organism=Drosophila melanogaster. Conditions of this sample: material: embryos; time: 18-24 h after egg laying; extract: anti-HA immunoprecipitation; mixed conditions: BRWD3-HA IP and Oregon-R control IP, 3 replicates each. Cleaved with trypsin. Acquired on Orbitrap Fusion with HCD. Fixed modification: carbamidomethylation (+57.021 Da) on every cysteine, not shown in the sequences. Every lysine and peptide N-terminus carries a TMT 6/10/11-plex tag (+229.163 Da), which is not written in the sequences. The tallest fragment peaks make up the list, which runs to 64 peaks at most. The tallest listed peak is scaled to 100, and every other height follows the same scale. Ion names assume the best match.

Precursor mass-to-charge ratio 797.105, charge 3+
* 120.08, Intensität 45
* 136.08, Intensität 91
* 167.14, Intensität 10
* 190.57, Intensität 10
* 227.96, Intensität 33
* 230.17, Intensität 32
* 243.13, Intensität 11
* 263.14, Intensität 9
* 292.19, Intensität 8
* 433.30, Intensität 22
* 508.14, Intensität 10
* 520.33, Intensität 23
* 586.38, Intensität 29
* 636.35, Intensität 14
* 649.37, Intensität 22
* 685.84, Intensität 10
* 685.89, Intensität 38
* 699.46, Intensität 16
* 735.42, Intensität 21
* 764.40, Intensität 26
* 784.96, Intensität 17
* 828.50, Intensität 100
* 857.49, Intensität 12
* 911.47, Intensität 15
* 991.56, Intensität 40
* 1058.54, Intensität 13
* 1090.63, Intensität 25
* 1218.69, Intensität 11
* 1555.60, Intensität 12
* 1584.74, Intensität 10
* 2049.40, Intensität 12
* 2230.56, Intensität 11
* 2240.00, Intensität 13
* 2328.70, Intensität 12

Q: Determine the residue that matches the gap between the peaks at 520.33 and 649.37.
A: Difference 129.04, in line with glutamate (E) (residue mass 129.04).

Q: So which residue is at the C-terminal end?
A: Lysine (K)

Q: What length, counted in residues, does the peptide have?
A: Residues: 17.

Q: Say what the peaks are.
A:
m/z 433.30: y2+
m/z 520.33: y3+
m/z 649.37: y4+
m/z 764.40: y5+
m/z 911.47: y6+
m/z 1058.54: y7+
m/z 586.38: b4+
m/z 699.46: b5+
m/z 828.50: b6+
m/z 991.56: b7+
m/z 1090.63: b8+
m/z 1218.69: b9+
m/z 243.13: int(IE)
m/z 263.14: int(YV)
m/z 120.08: F immonium
m/z 136.08: Y immonium
m/z 230.17: intact tag

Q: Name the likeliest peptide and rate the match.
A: IVGSIEYVQLFFDESGK
Certainty: 0.99

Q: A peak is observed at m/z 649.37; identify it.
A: m/z 649.37 is y4+: the last 4 residues (ESGK), charge 1+.

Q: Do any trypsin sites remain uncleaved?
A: No missed sites.

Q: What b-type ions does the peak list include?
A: b4, b5, b6, b7, b8 and b9.